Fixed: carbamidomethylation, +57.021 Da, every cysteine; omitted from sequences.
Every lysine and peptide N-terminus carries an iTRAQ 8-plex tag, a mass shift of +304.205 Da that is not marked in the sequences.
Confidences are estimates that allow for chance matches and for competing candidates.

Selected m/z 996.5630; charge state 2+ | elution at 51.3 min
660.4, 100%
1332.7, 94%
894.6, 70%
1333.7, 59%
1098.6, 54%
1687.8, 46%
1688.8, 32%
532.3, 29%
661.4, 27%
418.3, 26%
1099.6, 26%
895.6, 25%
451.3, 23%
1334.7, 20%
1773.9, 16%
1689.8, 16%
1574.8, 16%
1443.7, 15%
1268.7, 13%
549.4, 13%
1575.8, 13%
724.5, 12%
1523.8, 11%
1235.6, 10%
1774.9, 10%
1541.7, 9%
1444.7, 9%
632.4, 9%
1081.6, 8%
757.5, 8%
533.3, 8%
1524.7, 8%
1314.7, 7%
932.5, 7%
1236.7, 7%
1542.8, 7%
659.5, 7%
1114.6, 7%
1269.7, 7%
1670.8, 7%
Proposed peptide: LNQPPEDGISSVK, probability 99%
Monoisotopic mass: 1991.1149 Da | Precursor mass error: -1.7 ppm | Explained intensity: 78% | Backbone bonds with an ion: 7 of 12 | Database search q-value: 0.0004 | Neutral mass: 1991.111 Da
Interpreted peaks: b1 at 418.3, y1 at 451.3, b2 at 532.3, a3 at 632.4, b3 at 660.4, b3 13C at 661.4, y4 at 724.5, b4 at 757.5, y6 at 894.6, y6 13C at 895.6, b7-NH3 at 1081.6, b7 at 1098.6, b7 13C at 1099.6, y9 at 1235.6, y9 13C at 1236.7, b9 at 1268.7, b9 13C at 1269.7, y10-H2O at 1314.7, y10 at 1332.7, y10 13C at 1333.7, y11-NH3 at 1443.7, y11-NH3 13C at 1444.7, b12-H2O at 1523.8, b12 at 1541.7, b12 13C at 1542.8, y12 at 1574.8, y12 13C at 1575.8

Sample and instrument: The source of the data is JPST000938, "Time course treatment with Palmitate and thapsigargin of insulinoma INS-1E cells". The specimen is from Rattus rattus. Sample conditions: material: INS-1E insulinoma cells; strain: INS-1E. The proteins were cleaved with trypsin. Mass spectrometer: LTQ Orbitrap Velos. Fragmentation method: CID. Expect fragment mass errors of up to 0.5 m/z.